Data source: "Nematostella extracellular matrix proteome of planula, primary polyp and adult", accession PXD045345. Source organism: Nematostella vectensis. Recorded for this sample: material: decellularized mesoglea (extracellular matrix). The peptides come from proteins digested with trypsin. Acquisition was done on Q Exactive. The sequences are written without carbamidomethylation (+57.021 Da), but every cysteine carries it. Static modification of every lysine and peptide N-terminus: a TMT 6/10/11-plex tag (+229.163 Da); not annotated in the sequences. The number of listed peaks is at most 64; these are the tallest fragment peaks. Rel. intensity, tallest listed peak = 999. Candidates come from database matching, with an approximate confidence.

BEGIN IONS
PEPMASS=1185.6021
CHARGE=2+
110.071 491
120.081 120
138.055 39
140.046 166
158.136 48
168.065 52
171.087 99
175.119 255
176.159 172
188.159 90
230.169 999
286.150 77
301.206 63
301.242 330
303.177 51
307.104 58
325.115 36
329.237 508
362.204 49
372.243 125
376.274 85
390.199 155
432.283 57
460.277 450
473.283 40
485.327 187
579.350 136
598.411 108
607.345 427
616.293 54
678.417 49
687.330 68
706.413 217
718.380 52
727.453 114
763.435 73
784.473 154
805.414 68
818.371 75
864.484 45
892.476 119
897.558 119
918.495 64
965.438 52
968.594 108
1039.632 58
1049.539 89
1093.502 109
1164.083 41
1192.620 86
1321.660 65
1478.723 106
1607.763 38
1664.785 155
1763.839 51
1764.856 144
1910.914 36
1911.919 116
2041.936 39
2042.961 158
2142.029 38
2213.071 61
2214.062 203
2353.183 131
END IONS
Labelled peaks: {"Imm-F": 120.081, "y1": 175.119, "cleaved tag": 230.169, "y2-NH3": 286.150, "a1": 301.242, "y2": 303.177, "b1": 329.237, "a2": 432.283, "b2": 460.277, "y4": 473.283, "a3": 579.350, "b3": 607.345, "a4": 678.417, "b4": 706.413, "y7": 718.380, "b5": 763.435, "y8": 805.414, "a6": 864.484, "b6": 892.476, "y9": 918.495, "y10": 1049.539, "b9": 1192.620, "b10": 1321.660, "y14": 1478.723, "y15": 1607.763, "y16": 1664.785, "y17": 1763.839, "y18": 1910.914}
ID: VMFVGESNVEMLSGSTAVQR (prob. 99%)
Modified residues: only the fixed ones
Molecular formula: C98[13C]4H169N26[15N]O33S2
Calculated mass: 2369.1922 Da
Precursor mass error: -1.1 ppm
Share of listed intensity explained: 55%
Protein match: SH2 domain-containing protein (NEMVEDRAFT_v1g91231, A7RRM1)
Location: 142-161
Taxon: Nematostella vectensis
Neutral mass: 2369.190 Da
Residues whose order the peaks leave open: S7-V9, G14-T16, A17-V18